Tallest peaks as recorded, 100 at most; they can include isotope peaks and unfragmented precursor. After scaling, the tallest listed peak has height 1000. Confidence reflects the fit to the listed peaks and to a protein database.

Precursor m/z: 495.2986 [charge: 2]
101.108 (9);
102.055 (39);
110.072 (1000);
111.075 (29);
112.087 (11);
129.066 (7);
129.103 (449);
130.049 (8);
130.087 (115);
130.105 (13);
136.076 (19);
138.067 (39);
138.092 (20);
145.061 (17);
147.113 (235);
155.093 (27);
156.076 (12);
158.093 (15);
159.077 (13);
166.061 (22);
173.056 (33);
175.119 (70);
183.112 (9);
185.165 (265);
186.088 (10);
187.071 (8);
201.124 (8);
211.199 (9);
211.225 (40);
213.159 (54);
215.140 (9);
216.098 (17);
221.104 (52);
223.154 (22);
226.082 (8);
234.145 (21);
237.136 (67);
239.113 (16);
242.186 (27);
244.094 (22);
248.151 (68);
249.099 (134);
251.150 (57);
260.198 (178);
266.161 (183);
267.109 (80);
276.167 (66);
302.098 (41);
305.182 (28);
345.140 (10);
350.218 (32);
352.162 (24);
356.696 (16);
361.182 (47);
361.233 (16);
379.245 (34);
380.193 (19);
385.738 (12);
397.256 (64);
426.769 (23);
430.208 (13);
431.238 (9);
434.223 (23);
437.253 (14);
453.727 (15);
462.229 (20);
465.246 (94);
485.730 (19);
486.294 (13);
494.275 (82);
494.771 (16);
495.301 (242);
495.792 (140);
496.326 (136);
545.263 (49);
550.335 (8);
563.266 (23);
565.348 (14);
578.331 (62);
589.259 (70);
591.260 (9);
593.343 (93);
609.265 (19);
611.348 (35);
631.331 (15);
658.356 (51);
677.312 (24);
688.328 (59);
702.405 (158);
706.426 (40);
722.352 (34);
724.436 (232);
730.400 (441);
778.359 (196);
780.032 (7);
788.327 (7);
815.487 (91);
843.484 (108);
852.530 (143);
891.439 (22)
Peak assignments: immonium K (101.11); immonium H (110.07); immonium H isotope (111.08); y1-H2O (129.10); y1-NH3 (130.09); y1-H2O isotope (130.11); y1 (147.11); internal HI-CO (223.15); internal VH (237.14); y2-H2O (242.19); b2-H2O (248.15); internal HI (251.15); y2 (260.20); b2 (266.16); internal VHI (350.22); internal DVH (352.16); b6-H2O++ (356.70); b3-H2O (361.23); b3 (379.25); y3 (397.26); y7++ (426.77); internal LDVH (465.25); prec-H2O++ (486.29); prec++ (495.30); a5 (565.35); b5 (593.34); y5 (611.35); a6 (702.41); y6-H2O (706.43); y6 (724.44); b6 (730.40); a7 (815.49); b7 (843.48); y7 (852.53)
Leading candidate: HKLDVHIK (99%)
Chemical formula: C45H76N14O11
Calculated mass: 988.5818 Da
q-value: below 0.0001

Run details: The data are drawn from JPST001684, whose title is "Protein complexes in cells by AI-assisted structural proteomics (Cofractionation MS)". Sample organism: Bacillus subtilis subsp. subtilis str. 168. Sample details: strain: 168. The sample was digested using trypsin. Which instrument? Q Exactive.